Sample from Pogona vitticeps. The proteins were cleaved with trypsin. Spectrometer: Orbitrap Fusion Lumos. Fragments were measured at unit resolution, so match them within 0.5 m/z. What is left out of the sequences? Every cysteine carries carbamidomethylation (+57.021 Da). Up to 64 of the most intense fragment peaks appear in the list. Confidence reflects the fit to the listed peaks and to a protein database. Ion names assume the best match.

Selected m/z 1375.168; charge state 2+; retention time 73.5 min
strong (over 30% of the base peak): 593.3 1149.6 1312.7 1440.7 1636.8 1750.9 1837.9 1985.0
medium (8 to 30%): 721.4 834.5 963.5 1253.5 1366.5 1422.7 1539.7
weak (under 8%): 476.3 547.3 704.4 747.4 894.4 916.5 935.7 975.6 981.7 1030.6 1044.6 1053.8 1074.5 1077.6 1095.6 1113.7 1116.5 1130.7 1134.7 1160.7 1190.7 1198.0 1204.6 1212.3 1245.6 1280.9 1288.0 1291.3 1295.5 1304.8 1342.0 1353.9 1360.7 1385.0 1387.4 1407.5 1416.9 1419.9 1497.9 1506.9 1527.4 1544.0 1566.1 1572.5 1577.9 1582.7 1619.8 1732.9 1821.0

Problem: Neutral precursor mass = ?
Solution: Taking the proton mass 1.00728 off the m/z and then multiplying by 2 gives 2748.321 Da.

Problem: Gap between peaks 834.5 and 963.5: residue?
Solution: Observed 129.0, residue mass 129.0, matched to glutamate (E).

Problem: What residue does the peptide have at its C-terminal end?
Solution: The residue is arginine (R).

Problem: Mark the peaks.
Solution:
593.3	y(5)
721.4	y(6) +Q
834.5	y(7) +I
963.5	y(8) +E
1149.6	y(9) +W
1312.7	y(10) +Y
1440.7	y(11) +Q
1539.7	y(12) +V
1636.8	y(13) +P
1750.9	y(14) +N
1837.9	y(15) +S
1985.0	y(16) +F
1113.7	b(11)
704.4	y(6)-NH3
1422.7	y(11)-H2O
1619.8	y(13)-NH3
1732.9	y(14)-H2O
1821.0	y(15)-NH3
547.3	b(6)-H2O
747.4	b(8)-H2O
894.4	b(9)-H2O
1095.6	b(11)-H2O
1582.7	b(15)-H2O

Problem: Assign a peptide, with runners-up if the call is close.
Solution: ASYSGVSLFSNPVQYWEIQPSSFR
Reliability: almost certain

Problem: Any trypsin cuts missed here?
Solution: No missed cleavages.